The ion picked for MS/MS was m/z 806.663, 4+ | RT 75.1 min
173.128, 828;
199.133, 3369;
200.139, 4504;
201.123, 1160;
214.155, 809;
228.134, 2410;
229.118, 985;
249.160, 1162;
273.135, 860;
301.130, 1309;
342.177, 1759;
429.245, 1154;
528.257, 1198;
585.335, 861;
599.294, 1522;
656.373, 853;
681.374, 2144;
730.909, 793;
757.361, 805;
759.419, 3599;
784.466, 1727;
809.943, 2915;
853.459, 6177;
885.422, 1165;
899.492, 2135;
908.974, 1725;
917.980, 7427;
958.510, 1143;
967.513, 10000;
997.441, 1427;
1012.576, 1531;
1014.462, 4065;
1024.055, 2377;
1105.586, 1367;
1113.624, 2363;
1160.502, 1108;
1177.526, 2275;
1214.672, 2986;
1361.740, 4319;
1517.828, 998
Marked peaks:
| m/z | ion |
|---|---|
| 199.13 | y3²⁺ |
| 585.34 | y5 |
| 656.37 | y6 |
| 784.47 | y7 |
| 899.49 | y8 |
| 1012.58 | y9 |
| 1113.62 | y10 |
| 1214.67 | y11 |
| 1361.74 | y12 |
| 681.37 | y12²⁺ |
| 730.91 | y13²⁺ |
| 1517.83 | y14 |
| 759.42 | y14²⁺ |
| 809.94 | y15²⁺ |
| 853.46 | y16²⁺ |
| 917.98 | y17²⁺ |
| 967.51 | y18²⁺ |
| 1024.06 | y19²⁺ |
| 1105.59 | y20²⁺ |
| 228.13 | b2 |
| 342.18 | b3 |
| 528.26 | b4 |
| 599.29 | b5 |
| 757.36 | b7 |
| 885.42 | b9 |
| 1014.46 | b10 |
| 1177.53 | b11 |
| 908.97 | y17-H2O²⁺ |
| 958.51 | y18-H2O²⁺ |
| 997.44 | b10-NH3 |
| 1160.50 | b11-NH3 |
| 200.14 | a2 |
| 201.12 | internal-VE-CO |
| 229.12 | internal-VE |
| 273.14 | internal-NW-CO |
| 301.13 | internal-NW |
Rank 1: NINWASAGAEYIVESTGVFTTIDKASTHLK (99%)
Modifications: none
Monoisotopic mass: 3222.6197 Da
Bond coverage: 23 of 29
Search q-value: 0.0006
From protein: Glyceraldehyde-3-phosphate dehydrogenase 2 (Gapdh2, P07487)
Taxon: Drosophila melanogaster
Measured neutral mass: 3222.623 Da
Cleavage: one end was not made by the enzyme

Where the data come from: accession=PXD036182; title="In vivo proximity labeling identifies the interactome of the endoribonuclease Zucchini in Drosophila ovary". The material is from Drosophila melanogaster. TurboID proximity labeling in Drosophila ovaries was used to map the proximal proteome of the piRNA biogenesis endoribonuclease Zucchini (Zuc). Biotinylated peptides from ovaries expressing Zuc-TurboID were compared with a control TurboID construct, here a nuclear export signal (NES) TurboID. Experimental condition: material: ovary; genotype: transgenic Zucchini-TurboID; treatment: bait: Zucchini-TurboID; extract: streptavidin-enriched biotinylated peptides. Digestion protease: trypsin. Fragmentation was carried out by HCD, with Orbitrap Eclipse as the instrument.